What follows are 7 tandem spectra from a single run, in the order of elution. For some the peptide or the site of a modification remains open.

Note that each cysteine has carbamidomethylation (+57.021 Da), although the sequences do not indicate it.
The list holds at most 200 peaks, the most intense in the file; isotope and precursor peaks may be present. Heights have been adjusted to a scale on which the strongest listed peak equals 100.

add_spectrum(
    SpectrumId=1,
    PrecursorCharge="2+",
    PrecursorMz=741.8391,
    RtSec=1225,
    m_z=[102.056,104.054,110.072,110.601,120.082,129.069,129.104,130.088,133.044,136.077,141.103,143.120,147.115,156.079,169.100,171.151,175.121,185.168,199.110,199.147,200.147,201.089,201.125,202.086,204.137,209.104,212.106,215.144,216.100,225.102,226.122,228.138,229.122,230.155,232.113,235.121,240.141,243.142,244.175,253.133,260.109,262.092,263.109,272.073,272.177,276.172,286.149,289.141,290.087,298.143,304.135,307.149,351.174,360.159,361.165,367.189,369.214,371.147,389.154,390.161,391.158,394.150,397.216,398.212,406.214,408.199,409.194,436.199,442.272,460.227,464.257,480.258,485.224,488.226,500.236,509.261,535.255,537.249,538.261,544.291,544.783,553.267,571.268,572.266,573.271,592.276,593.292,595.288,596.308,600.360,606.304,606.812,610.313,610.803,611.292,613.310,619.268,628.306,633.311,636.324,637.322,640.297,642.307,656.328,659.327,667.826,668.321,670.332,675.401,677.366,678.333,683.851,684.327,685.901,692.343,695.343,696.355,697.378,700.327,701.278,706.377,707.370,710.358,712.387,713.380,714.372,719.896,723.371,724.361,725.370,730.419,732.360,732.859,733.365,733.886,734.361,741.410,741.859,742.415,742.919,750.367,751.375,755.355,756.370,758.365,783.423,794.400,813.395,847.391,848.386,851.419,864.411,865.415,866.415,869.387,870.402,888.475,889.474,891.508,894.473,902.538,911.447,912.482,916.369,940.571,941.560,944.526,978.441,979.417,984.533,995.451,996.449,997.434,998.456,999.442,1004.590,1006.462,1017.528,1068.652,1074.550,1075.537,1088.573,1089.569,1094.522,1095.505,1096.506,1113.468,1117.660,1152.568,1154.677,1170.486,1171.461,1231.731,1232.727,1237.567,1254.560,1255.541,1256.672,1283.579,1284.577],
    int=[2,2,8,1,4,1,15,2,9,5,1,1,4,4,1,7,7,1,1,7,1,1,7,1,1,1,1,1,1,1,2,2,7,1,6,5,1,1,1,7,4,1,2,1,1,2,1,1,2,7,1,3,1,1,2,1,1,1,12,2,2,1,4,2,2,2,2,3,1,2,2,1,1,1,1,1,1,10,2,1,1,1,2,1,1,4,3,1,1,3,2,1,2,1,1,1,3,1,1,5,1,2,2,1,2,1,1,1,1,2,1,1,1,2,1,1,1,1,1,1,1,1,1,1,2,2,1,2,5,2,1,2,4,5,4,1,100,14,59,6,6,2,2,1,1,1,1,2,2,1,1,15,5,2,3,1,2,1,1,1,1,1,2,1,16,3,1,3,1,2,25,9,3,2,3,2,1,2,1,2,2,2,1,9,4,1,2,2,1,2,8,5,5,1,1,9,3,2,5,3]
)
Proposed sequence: VECVMNNVTCTR, 0.99
Share of listed intensity explained: 23% | From protein: Fatty acid-binding protein 5 (FABP5, Q01469)
Labelled peaks: 102.056 (Imm-E) | 104.054 (Imm-M) | 133.044 (Imm-C(cam)) | 175.121 (y1) | 201.125 (a2) | 229.122 (b2) | 276.172 (y2) | 371.147 (b3-18) | 389.154 (b3) | 436.199 (y3) | 460.227 (a4) | 488.226 (b4) | 537.249 (y4) | 619.268 (b5) | 636.324 (y5) | 637.322 (y5 13C) | 732.360 (y6-18) | 750.367 (y6) | 751.375 (y6 13C) | 847.391 (y7-17) | 864.411 (y7) | 865.415 (y7 13C) | 866.415 (y7 13C2) | 995.451 (y8) | 996.449 (y8 13C) | 1094.522 (y9) | 1254.560 (y10)

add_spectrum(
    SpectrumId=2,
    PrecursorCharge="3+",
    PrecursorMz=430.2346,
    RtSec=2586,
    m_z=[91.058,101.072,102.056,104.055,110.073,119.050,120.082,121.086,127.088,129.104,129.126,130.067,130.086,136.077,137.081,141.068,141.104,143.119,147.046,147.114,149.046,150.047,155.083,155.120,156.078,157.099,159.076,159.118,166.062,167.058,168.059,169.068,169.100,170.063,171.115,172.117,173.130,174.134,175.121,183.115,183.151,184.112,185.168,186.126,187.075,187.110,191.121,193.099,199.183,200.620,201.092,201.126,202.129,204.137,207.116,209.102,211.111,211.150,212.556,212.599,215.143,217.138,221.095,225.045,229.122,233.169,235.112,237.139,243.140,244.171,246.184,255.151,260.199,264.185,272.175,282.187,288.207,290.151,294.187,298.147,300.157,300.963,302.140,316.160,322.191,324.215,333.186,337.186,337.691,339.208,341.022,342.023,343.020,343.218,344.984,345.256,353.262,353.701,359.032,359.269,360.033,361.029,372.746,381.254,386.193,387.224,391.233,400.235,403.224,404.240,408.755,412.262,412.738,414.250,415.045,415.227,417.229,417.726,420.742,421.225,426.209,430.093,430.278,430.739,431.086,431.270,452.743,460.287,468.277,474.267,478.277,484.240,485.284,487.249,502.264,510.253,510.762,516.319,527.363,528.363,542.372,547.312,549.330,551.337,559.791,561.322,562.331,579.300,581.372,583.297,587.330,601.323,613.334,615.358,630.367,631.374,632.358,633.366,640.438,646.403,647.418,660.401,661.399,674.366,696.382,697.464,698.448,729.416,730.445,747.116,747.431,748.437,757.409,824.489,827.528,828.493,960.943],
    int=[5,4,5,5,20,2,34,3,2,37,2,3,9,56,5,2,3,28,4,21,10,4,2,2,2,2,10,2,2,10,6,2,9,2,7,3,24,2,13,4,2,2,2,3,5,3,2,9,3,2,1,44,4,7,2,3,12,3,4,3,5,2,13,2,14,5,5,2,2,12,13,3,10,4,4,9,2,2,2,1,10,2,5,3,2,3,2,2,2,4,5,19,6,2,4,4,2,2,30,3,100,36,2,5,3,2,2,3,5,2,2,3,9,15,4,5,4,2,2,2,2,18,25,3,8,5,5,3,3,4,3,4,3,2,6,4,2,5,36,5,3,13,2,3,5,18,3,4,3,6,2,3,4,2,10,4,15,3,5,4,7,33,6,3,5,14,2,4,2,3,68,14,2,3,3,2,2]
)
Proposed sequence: GLVDAHLYCLK, 0.98
Share of listed intensity explained: 17% | From protein: Translation initiation factor eIF2B subunit gamma (EIF2B3, Q9NR50)
Labelled peaks: 110.073 (Imm-H) | 129.104 (y1-18) | 130.086 (y1-17) | 136.077 (Imm-Y) | 137.081 (Imm-Y 13C) | 143.119 (a2) | 147.114 (y1) | 171.115 (b2) | 260.199 (y2) | 353.701 (b7(2+)) | 417.229 (y6(2+)) | 417.726 (y6(2+) 13C) | 452.743 (y7(2+)) | 510.253 (y8(2+)) | 559.791 (y9(2+)) | 583.297 (y4) | 696.382 (y5)

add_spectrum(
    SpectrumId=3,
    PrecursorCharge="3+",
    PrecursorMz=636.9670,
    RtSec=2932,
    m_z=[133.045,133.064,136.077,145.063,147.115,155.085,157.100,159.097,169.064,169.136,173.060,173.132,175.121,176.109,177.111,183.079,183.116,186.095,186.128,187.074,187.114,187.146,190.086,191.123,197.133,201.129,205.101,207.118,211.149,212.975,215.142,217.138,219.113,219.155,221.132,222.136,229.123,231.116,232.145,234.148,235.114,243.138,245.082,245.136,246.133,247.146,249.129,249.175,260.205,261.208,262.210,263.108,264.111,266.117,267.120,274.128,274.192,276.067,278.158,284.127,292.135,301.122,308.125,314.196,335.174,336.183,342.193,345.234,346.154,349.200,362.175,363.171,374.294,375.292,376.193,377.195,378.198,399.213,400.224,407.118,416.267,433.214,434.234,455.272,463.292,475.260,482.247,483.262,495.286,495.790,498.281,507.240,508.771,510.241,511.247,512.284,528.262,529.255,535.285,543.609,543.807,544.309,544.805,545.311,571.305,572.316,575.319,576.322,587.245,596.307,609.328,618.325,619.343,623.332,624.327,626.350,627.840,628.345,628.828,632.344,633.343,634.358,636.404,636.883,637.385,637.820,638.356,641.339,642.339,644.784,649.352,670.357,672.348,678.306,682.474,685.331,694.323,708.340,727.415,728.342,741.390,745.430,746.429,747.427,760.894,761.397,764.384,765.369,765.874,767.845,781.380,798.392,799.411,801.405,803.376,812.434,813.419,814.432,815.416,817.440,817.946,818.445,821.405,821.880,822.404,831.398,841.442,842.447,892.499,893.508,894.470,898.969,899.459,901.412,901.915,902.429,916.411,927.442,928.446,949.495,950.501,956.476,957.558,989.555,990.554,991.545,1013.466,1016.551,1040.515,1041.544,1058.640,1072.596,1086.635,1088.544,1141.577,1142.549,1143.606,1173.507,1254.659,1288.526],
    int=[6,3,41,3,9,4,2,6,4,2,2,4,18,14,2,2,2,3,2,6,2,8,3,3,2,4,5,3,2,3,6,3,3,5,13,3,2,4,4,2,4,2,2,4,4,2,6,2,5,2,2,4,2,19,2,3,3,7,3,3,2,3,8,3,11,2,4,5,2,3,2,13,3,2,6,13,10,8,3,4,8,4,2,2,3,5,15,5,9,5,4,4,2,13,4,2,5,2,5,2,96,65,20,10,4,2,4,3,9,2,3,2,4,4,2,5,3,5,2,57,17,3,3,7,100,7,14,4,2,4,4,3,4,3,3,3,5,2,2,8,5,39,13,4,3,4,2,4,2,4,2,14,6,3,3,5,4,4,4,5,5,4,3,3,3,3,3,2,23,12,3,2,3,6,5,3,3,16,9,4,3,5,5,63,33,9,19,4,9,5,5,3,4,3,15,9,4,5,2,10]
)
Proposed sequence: FTMDCITLEGDQVSHR, 0.90
Share of listed intensity explained: 11% | From protein: Structural maintenance of chromosomes protein 3 (SMC3, Q9UQE7)
Labelled peaks: 133.045 (Imm-C(cam)) | 175.121 (y1) | 221.132 (a2) | 222.136 (a2 13C) | 231.116 (b2-18) | 249.129 (b2) | 399.213 (y3) | 498.281 (y4) | 609.328 (y5-17) | 626.350 (y5) | 627.840 (y11(2+)) | 628.345 (y11(2+) 13C) | 765.369 (y13(2+)) | 765.874 (y13(2+) 13C) | 781.380 (y7-17) | 798.392 (y7) | 821.880 (y14-18(2+)) | 927.442 (y8) | 928.446 (y8 13C) | 1040.515 (y9) | 1141.577 (y10) | 1254.659 (y11)

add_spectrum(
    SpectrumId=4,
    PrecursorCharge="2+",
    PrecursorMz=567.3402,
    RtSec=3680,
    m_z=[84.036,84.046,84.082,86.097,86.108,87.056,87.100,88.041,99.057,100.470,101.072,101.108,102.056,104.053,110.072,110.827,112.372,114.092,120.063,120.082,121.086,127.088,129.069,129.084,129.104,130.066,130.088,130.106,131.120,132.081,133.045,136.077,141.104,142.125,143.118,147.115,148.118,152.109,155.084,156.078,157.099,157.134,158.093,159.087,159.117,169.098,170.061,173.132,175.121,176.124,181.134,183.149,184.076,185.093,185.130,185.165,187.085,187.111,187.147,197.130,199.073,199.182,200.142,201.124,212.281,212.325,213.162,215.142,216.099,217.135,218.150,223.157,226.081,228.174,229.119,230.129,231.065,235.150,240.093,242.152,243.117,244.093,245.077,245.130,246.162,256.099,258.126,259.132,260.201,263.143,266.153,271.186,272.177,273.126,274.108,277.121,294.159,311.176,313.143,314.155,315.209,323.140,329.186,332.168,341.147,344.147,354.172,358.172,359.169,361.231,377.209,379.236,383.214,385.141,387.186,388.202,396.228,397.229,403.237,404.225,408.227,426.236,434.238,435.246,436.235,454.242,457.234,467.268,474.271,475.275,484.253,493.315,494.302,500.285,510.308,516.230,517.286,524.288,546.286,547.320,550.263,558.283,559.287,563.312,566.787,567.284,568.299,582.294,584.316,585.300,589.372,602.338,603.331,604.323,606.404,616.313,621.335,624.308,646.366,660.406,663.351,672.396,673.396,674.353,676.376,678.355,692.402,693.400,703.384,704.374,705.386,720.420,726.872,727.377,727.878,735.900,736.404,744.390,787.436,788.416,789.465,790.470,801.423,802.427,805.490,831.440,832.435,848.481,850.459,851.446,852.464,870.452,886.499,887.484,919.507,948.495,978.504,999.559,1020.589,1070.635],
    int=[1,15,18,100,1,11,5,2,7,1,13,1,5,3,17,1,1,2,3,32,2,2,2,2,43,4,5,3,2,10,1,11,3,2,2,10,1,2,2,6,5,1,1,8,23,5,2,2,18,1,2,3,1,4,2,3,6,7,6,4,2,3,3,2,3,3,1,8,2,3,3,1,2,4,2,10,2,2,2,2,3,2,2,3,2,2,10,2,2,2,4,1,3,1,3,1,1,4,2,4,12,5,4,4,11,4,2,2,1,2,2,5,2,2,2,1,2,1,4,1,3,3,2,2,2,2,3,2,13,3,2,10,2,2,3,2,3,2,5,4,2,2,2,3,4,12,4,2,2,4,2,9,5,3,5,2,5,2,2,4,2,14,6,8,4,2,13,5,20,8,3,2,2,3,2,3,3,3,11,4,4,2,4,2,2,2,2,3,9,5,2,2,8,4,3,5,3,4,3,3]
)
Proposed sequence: ITNIPFSITK, 0.65; else something else, 0.35
Labelled peaks: 84.082 (Imm-K-17) | 86.097 (Imm-L/I) | 87.056 (Imm-N) | 87.100 (Imm-L/I 13C) | 101.108 (Imm-K) | 120.082 (Imm-F) | 121.086 (Imm-F 13C) | 129.104 (y1-18) | 130.088 (y1-17) | 130.106 (y1-18 13C) | 147.115 (y1) | 148.118 (y1 13C) | 187.147 (a2) | 197.130 (b2-18) | 215.142 (b2) | 311.176 (b3-18) | 329.186 (b3) | 403.237 (y7(2+)) | 426.236 (internal TNIP) | 692.402 (y6) | 693.400 (y6 13C) | 805.490 (y7) | 886.499 (b8) | 919.507 (y8) | 1020.589 (y9)

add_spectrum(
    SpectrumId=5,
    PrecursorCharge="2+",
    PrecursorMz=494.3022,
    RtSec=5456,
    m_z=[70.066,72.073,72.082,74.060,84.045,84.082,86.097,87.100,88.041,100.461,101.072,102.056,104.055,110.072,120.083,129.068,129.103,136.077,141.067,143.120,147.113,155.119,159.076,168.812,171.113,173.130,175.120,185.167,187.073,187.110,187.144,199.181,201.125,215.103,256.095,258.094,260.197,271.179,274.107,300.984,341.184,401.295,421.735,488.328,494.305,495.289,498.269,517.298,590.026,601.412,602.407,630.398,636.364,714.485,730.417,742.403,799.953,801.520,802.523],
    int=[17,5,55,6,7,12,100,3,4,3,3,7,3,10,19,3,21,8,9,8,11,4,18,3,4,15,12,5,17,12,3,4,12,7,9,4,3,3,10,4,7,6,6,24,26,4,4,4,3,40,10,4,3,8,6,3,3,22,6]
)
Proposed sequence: GESILSLLR, 0.99
Share of listed intensity explained: 53% | From protein: Dol-P-Man:Man(5)GlcNAc(2)-PP-Dol alpha-1,3-mannosyltransferase (ALG3, Q92685)
Labelled peaks: 84.045 (Imm-E-18) | 86.097 (Imm-L/I) | 87.100 (Imm-L/I 13C) | 102.056 (Imm-E) | 159.076 (a2) | 173.130 (internal SI-28) | 175.120 (y1) | 187.073 (b2) | 201.125 (internal SI) | 256.095 (b3-18) | 271.179 (y2-17) | 274.107 (b3) | 401.295 (y3) | 488.328 (y4) | 494.305 (precursor(2+)) | 601.412 (y5) | 714.485 (y6) | 801.520 (y7) | 802.523 (y7 13C)

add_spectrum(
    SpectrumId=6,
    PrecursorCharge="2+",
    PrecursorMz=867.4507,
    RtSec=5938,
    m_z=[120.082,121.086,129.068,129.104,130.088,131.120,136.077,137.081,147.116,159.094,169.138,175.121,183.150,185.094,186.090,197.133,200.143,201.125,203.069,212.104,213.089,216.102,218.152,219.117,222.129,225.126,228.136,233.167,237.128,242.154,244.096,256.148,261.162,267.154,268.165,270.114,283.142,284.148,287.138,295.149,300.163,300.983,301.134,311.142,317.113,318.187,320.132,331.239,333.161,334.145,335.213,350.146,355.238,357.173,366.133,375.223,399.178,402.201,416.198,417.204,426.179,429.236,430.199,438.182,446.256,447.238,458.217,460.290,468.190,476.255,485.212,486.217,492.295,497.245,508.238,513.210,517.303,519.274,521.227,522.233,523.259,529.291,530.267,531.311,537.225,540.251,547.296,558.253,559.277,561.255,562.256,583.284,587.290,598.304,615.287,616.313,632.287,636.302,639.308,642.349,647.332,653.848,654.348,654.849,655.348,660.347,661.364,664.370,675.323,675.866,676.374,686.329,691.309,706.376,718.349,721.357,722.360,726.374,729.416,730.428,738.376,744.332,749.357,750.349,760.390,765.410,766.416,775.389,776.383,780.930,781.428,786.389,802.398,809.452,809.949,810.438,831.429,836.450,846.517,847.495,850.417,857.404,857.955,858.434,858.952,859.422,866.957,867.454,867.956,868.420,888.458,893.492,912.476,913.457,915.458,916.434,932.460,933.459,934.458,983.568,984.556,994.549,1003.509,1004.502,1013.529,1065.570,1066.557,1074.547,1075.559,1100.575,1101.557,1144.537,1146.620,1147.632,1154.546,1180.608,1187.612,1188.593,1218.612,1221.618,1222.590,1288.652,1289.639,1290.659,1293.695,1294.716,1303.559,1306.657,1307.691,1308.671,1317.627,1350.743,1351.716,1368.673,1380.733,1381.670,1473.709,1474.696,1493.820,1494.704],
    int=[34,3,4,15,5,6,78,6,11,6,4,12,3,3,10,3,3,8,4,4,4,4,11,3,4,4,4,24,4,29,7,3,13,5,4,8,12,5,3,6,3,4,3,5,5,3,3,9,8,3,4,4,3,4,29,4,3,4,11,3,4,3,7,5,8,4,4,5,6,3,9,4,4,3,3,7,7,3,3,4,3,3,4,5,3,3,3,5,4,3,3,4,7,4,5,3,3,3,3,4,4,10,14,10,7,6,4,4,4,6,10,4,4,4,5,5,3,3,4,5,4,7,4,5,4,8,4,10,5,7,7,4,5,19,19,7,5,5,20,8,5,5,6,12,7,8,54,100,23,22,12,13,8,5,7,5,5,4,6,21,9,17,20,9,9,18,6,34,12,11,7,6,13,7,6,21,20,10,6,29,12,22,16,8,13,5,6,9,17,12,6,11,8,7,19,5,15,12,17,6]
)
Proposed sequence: IFGQTSSTFTFADLAK, 0.99
Share of listed intensity explained: 25% | From protein: E3 SUMO-protein ligase RanBP2 (RANBP2, P49792)
Labelled peaks: 120.082 (Imm-F) | 121.086 (Imm-F 13C) | 129.104 (y1-18) | 130.088 (y1-17) | 147.116 (y1) | 200.143 (y2-18) | 201.125 (y2-17) | 218.152 (y2) | 233.167 (a2) | 261.162 (b2) | 287.138 (internal GQT) | 318.187 (b3) | 331.239 (y3) | 333.161 (internal FGQ) | 334.145 (internal FAD) | 429.236 (y4-17) | 446.256 (y4) | 497.245 (internal TFTF) | 517.303 (y5) | 529.291 (b5-18) | 530.267 (b5-17) | 547.296 (b5) | 616.313 (b6-18) | 664.370 (y6) | 721.357 (b7) | 722.360 (b7 13C) | 765.410 (y7) | 766.416 (y7 13C) | 802.398 (y15-17(2+)) | 858.434 (precursor-18(2+)) | 867.454 (precursor(2+)) | 867.956 (precursor(2+) 13C) | 912.476 (y8) | 1013.529 (y9) | 1100.575 (y10) | 1187.612 (y11) | 1288.652 (y12) | 1473.709 (y14)

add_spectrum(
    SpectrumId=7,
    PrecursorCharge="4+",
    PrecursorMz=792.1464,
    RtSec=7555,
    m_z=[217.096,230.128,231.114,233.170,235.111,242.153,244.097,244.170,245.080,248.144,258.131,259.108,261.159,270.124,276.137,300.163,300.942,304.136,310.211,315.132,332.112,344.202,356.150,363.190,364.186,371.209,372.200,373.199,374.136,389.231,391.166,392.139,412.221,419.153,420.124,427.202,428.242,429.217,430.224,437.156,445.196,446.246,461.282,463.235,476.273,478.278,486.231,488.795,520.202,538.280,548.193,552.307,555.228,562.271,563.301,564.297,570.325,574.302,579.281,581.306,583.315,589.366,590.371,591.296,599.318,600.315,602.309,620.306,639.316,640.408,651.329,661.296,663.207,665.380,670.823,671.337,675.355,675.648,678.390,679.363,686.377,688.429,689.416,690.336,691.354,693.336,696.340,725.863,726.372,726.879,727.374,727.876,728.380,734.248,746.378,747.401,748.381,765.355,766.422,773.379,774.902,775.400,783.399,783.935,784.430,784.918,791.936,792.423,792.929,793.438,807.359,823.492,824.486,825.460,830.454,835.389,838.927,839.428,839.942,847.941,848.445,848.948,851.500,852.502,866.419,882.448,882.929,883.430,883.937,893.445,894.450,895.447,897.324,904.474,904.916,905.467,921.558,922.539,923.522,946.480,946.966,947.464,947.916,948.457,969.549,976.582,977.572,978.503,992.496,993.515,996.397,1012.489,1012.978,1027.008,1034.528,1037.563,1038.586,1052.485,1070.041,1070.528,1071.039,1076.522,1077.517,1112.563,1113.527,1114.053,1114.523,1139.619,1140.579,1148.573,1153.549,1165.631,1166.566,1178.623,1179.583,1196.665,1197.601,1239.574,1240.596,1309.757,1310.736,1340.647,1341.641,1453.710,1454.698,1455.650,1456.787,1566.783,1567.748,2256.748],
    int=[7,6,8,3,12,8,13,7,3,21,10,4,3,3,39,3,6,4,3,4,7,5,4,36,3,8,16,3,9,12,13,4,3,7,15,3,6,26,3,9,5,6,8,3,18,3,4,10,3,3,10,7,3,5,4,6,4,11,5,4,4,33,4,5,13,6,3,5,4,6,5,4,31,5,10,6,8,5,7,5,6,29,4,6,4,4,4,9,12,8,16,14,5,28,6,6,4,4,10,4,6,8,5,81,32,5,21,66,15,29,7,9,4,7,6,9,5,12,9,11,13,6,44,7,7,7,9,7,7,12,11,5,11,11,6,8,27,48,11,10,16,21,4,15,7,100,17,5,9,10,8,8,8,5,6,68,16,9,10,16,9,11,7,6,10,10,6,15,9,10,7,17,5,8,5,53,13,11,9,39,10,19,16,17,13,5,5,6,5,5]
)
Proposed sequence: unknown

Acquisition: Species sampled: Homo sapiens. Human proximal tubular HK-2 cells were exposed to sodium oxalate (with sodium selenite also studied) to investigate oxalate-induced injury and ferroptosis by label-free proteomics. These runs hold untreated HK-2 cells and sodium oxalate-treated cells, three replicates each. Experimental condition: strain: HK-2; material: cells. Proteolysis was carried out with trypsin. MS instrument: Q Exactive | fragmentation: HCD.